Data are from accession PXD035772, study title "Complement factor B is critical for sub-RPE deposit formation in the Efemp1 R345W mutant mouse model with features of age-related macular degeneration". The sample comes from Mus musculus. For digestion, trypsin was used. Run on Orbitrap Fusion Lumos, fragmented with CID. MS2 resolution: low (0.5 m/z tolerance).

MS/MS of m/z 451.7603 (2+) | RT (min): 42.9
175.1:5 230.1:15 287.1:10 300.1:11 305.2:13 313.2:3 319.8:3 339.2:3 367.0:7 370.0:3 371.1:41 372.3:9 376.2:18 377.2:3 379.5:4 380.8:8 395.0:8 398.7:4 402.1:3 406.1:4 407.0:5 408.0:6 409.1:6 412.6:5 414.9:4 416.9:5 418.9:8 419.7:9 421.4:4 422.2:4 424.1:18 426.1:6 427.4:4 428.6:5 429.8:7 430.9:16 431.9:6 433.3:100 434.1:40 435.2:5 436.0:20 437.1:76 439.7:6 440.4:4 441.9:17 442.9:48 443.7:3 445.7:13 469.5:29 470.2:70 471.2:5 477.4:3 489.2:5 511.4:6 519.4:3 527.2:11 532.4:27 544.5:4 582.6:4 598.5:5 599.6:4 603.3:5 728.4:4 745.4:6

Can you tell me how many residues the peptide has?
Residues: 7.

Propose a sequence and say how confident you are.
{"[+42.0106]-ADAAVGK[+229.1629]": "95%"}

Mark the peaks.
b3 (300.1), b4 (371.1), b4 isotope (372.3), y1 (376.2), y1 isotope (377.2), y2 (433.3), y2 isotope (434.1), p-H2O 2+ (442.9), b5 (470.2), b5 isotope (471.2), b6 (527.2), y3 (532.4), y4 (603.3)

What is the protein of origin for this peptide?
Chromatin accessibility complex protein 1 (Chrac1, Q9JKP8), residues 2 to 8.

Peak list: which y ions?
y1, y2, y3 and y4.